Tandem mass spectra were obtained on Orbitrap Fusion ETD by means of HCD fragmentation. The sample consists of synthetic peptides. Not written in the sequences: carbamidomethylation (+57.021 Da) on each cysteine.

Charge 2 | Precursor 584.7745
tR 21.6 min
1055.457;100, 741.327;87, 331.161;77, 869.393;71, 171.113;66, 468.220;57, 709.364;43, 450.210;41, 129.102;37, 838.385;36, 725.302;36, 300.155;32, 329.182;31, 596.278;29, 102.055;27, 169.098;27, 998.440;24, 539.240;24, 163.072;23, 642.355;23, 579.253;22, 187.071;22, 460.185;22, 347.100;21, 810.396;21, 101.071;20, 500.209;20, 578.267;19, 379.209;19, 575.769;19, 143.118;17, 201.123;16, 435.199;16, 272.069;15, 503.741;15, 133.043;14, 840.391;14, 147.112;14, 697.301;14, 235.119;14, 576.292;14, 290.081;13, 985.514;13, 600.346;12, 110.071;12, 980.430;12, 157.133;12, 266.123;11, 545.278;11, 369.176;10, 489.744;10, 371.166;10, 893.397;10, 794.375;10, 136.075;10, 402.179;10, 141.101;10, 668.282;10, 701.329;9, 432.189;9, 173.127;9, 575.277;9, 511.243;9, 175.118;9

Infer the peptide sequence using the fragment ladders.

Precursor record: m/z 584.7745 | charge 2+ | neutral mass 1167.534 Da.

Here is the y series, read from the C-terminus and starting from water plus a proton (19.018):
y2 163.072: +144.054 = a gap that could be G + S
y4 331.161: +168.089 = a gap that could be A + P
y5 468.220: +137.059 = H
y6 596.278: +128.058 = Q
y7 709.364: +113.086 = L/I
y8 869.393: +160.029 = C(+57.02)
y9 998.440: +129.047 = E
y10 1055.457: +57.017 = G
From the last y ion up to MH+: 113.08 = L/I

b ladder from the N-terminus, baseline proton = 1.007:
b2 171.113: +170.106 = a gap that could be A + V, or G + L/I
b3 300.155: +129.042 = E
b4 460.185: +160.030 = C(+57.02)
b6 701.329: +241.144 = a gap that could be L/I + Q
b7 838.385: +137.056 = H

These steps get as far as LGECLQH[168.089][144.054], leaving the gaps open. L stands for leucine or isoleucine, which have the same mass.

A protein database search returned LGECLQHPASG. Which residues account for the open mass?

The gap of 168.089 is PA, calculated 168.090.
The gap of 144.054 is SG, calculated 144.053.
The whole peptide comes to 1167.534 Da, against 1167.534 measured.

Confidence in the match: very strong, 99%
What each peak is: 101.07 is Imm-Q | 102.06 is Imm-E | 110.07 is Imm-H | 133.04 is Imm-C(cam) | 141.10 is internal PA-CO | 143.12 is a2 | 163.07 is y2 | 169.10 is internal PA | 171.11 is b2 | 187.07 is internal GE | 235.12 is internal HP | 266.12 is internal QH | 272.07 is internal EC-H2O | 290.08 is internal EC | 300.16 is b3 | 331.16 is y4 | 347.10 is internal GEC | 379.21 is internal LQH | 402.18 is internal CLQ | 432.19 is a4 | 435.20 is y8^2 | 450.21 is y5-H2O | 460.19 is b4 | 468.22 is y5 | 503.74 is b9^2 | 539.24 is internal CLQH | 575.77 is precursor-H2O^2 | 578.27 is y6-H2O | 579.25 is y6-NH3 | 596.28 is y6 | 701.33 is b6 | 709.36 is y7 | 810.40 is a7 | 838.39 is b7 | 869.39 is y8 | 980.43 is y9-H2O | 998.44 is y9 | 1055.46 is y10